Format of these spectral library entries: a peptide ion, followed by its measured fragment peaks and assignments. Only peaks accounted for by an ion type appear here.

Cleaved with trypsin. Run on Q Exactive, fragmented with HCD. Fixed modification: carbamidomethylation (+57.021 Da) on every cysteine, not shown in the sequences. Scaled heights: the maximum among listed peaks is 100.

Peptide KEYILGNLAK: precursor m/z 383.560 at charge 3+
	84.081 [33] = imm. K-NH3
	86.097 [100] = imm. L/I
	87.055 [3] = imm. N
	101.107 [4] = a1
	129.102 [16] = y1-H2O
	130.086 [7] = y1-NH3
	136.075 [6] = imm. Y
	147.112 [11] = y1
	171.113 [2] = internal LG
	172.071 [11] = internal GN
	200.138 [6] = y2-H2O
	218.149 [16] = y2
	228.133 [3] = internal NL
	240.134 [11] = b2-H2O
	241.118 [4] = b2-NH3
	258.144 [14] = b2
	285.155 [16] = internal LGN
	293.113 [3] = internal EY
	331.233 [5] = y3
	356.192 [5] = internal GNLA
	403.196 [4] = b3-H2O
	404.183 [3] = b3-NH3
	421.206 [12] = b3
	428.251 [2] = y4-NH3
	445.276 [5] = y4
	485.266 [4] = y5-NH3
	502.296 [29] = y5
	506.296 [8] = a4
	516.280 [3] = b4-H2O
	534.291 [26] = b4
	615.378 [9] = y6
P(correct): 99%

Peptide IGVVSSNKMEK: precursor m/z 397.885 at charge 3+
	84.045 [3] = imm. E-H2O
	84.081 [12] = imm. K-NH3
	86.097 [100] = imm. L/I
	87.056 [2] = imm. N
	102.055 [3] = imm. E
	129.102 [40] = y1-H2O
	130.086 [6] = y1-NH3
	143.117 [8] = a2
	147.112 [11] = y1
	171.112 [7] = b2
	256.165 [3] = internal GVV
	258.143 [2] = y2-H2O
	407.194 [3] = y3
	412.202 [10] = y7++
	461.735 [14] = y8++
	539.782 [8] = y10++
	649.331 [4] = y5
	736.362 [8] = y6
	805.386 [3] = y7-H2O
	823.396 [33] = y7
	904.448 [3] = y8-H2O
	922.460 [16] = y8
P(correct): 99%